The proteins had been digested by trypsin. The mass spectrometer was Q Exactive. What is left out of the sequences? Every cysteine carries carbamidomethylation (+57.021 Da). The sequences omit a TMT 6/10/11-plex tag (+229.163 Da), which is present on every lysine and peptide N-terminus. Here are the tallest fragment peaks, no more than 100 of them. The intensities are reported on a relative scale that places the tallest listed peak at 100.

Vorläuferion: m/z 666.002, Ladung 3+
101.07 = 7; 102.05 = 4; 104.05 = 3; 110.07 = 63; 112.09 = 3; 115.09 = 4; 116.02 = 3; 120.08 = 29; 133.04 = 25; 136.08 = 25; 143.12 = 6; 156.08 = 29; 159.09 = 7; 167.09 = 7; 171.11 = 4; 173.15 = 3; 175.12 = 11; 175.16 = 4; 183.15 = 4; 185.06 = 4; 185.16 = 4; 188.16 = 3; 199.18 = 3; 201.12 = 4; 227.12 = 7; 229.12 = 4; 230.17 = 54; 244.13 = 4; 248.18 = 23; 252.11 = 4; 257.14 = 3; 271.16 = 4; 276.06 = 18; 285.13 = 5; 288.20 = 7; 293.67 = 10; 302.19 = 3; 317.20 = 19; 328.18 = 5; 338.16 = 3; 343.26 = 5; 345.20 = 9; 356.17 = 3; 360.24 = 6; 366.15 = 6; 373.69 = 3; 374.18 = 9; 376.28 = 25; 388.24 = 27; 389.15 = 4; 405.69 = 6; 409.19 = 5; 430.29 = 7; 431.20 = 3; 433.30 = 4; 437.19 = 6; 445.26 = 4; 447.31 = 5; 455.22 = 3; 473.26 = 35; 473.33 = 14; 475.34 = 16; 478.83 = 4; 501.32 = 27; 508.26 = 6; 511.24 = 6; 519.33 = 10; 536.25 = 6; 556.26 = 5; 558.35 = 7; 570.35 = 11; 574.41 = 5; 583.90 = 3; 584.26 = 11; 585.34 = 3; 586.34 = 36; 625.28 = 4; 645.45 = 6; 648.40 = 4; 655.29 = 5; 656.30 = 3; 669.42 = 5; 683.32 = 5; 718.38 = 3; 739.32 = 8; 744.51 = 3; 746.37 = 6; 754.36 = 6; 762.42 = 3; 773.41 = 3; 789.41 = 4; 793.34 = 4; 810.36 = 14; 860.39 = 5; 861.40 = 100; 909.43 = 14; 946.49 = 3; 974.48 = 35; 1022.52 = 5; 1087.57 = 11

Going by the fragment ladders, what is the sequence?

For precursor m/z 666.002 and charge 3+: neutral mass 1994.984 Da.

Beginning at water plus a proton (19.018), read the y ions from the C-terminus:
y1 156.08: +137.06 = H
y2 227.12: +71.04 = A
y3 374.18: +147.06 = F
y4 511.24: +137.06 = H
y5 625.28: +114.04 = N
y6 739.32: +114.04 = N
y7 810.36: +71.04 = A
y8 909.43: +99.07 = V
y9 1022.52: +113.09 = L/I
From the end of the y ladder to the whole peptide (MH+): 973.47 = residues left unassigned

The b-ion series, read from the N-terminus, with a start of 1.007 (one proton):
b1 345.20: +344.19 = D with the terminal +229.16
b2 473.26: +128.06 = Q
b3 586.34: +113.08 = L/I
b4 746.37: +160.03 = C(+57.02)
b5 861.40: +115.03 = D
b6 974.48: +113.08 = L/I
b7 1087.57: +113.09 = L/I

The spectrum is assigned to DQLCDLLVANNHFAH, calculated mass 1994.984 Da. These steps cannot tell L from I.

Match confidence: 0.99
Ions assigned: 101.07 = imm Q, 110.07 = imm H, 120.08 = imm F, 133.04 = imm C(cam), 143.12 = VA-CO internal, 156.08 = y1, 171.11 = VA internal, 201.12 = DL-CO internal, 227.12 = y2, 229.12 = DL internal, 230.17 = whole tag, 252.11 = NH internal, 257.14 = HF-CO internal, 276.06 = CD internal, 285.13 = HF internal, 317.20 = a1, 345.20 = b1, 356.17 = y3-H2O, 366.15 = NNH internal, 374.18 = y3, 389.15 = LCD internal, 405.69 = y7²⁺, 437.19 = ANNH internal, 445.26 = a2, 455.22 = y8²⁺, 473.26 = b2, 511.24 = y4, 558.35 = a3, 586.34 = b3, 625.28 = y5, 718.38 = a4, 739.32 = y6, 746.37 = b4, 793.34 = y7-NH3, 810.36 = y7, 861.40 = b5, 909.43 = y8, 946.49 = a6, 974.48 = b6, 1022.52 = y9, 1087.57 = b7